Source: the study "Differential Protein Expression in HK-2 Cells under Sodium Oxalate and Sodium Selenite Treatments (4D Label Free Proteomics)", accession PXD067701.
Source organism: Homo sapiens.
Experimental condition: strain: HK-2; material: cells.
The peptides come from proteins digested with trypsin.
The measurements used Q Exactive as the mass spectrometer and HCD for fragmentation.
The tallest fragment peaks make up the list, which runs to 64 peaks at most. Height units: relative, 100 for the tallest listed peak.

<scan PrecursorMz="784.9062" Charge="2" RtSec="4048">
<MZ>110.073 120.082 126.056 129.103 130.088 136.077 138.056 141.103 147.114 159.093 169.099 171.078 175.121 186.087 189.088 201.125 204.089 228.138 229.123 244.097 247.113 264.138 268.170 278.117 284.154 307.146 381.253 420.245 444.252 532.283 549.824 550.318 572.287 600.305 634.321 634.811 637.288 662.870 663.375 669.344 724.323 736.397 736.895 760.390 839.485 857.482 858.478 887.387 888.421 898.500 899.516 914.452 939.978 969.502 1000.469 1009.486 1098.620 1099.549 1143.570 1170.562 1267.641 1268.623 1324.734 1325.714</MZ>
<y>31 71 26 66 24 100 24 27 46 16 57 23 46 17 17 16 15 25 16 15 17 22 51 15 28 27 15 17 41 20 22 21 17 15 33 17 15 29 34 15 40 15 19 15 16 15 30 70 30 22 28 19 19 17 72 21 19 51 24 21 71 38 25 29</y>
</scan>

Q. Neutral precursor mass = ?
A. By the relation M = (m/z − 1.00728) × 2, M is 1567.798 Da.

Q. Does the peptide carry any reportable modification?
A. Affirmative: carbamidomethylation on C10 and carbamidomethylation on C13.

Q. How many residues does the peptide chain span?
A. Number of residues: 14.

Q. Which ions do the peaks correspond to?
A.
147.114 → y1 +K
307.146 → y2 +C[Carbamidomethyl]
637.288 → y5 +C[Carbamidomethyl]GI
724.323 → y6 +S
887.387 → y7 +Y
1000.469 → y8 +L
1099.549 → y9 +V
1170.562 → y10 +A
1267.641 → y11 +P
634.321 → y11²⁺
189.088 → b2 +ST
129.103 → y1-H2O
130.088 → y1-NH3
171.078 → b2-H2O
268.170 → internal PAV
381.253 → internal LPAV
136.077 → immonium Y

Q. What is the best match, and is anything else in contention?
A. STLPAVLYSC[Carbamidomethyl]GIC[Carbamidomethyl]K
P(correct): 0.99

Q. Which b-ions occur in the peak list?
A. b2.

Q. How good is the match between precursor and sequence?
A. From the calculated m/z, 784.8942, an error of +15.3 ppm follows.